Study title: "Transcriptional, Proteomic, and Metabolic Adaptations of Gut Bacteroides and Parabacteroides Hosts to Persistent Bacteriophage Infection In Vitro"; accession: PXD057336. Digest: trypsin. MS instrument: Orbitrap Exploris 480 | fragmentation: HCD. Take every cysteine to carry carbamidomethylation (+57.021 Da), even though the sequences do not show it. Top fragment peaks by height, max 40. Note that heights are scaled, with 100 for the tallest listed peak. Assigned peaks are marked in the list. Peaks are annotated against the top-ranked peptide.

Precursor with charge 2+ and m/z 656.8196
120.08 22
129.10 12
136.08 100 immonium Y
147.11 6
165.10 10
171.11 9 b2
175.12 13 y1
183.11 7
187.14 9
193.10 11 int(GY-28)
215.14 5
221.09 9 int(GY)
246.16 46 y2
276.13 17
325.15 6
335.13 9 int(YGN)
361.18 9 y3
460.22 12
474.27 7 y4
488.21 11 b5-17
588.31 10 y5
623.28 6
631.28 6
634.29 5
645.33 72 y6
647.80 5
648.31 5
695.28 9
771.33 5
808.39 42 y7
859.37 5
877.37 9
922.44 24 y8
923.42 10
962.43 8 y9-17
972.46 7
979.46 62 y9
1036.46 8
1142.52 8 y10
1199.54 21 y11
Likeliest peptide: LGYGNYGNLDAR [high]
Theoretical neutral mass: 1311.6208 Da
Error: +3.0 ppm
Share of listed intensity explained: 72%
Bonds covered: 11 of 11
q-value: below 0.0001
Precursor neutral mass: 1311.625 Da
Stretches of unproven order: none